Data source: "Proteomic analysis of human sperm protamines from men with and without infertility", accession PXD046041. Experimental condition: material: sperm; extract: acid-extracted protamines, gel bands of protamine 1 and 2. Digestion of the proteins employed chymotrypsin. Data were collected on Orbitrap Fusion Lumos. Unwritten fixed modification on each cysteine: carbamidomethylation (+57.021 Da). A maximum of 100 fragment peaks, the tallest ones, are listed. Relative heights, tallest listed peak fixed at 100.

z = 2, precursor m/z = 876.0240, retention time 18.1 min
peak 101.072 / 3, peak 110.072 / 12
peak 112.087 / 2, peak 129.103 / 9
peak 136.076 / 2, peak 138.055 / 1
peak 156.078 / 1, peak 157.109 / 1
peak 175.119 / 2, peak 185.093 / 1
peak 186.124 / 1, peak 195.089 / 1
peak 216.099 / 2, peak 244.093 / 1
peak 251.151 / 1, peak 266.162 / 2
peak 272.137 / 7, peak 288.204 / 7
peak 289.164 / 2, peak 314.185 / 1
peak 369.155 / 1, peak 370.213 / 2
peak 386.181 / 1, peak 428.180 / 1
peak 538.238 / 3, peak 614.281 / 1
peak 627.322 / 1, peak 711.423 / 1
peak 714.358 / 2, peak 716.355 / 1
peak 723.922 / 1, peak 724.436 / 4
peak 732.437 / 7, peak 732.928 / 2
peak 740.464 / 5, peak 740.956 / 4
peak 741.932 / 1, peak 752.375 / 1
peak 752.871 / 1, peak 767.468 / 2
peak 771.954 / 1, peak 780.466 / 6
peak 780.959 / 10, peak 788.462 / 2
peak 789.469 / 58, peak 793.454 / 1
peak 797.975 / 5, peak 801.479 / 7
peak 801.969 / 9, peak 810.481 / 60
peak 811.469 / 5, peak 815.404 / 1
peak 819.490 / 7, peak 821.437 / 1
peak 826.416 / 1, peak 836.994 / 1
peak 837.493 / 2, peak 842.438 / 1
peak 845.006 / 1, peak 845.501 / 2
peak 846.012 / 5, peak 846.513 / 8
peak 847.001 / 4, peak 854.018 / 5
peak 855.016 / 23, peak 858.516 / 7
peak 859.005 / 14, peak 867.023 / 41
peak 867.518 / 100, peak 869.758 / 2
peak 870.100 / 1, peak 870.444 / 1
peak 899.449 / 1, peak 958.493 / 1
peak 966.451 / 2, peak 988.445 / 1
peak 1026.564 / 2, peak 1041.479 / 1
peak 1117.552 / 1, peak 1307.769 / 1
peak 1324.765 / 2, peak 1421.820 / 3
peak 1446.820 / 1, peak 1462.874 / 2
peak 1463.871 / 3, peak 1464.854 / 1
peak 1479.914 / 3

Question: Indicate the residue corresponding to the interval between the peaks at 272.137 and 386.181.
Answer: Here the gap is 114.044, a match for asparagine (N) with its residue mass of 114.043.

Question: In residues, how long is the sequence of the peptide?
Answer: 15 residues long.

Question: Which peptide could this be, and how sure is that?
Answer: RDNIQGITKPAIRRL
ID confidence: 99%

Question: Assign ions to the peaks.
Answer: 288.204 [y2], 1479.914 [y13], 740.464 [y13++], 797.975 [y14++], 272.137 [b2], 386.181 [b3], 627.322 [b5], 1026.564 [b9], 1307.769 [b12], 1463.871 [b13], 732.437 [b13++], 810.481 [b14++], 1462.874 [y13-NH3], 789.469 [y14-NH3++], 369.155 [b3-NH3], 1446.820 [b13-NH3], 723.922 [b13-NH3++], 801.479 [b14-H2O++], 801.969 [b14-NH3++], 867.023 [precursor-H2O++], 867.518 [precursor-NH3++], 101.072 [immonium Q], 112.087 [immonium R-NH3], 732.928 [b13++ iso1], 740.956 [y13++ iso1], 1464.854 [b13 iso1]

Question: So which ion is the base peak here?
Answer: mz=867.518; ion=precursor-NH3++; description=the whole peptide after loss of ammonia

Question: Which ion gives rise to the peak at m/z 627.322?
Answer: The identity of the m/z 627.322 peak is b5: the first 5 residues (RDNIQ), charge 1+.

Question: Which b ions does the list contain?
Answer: b2, b3, b5, b9, b12, b13 and b14.

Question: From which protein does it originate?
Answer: Histone H4 (H4C1, P62805), residues 24 to 38.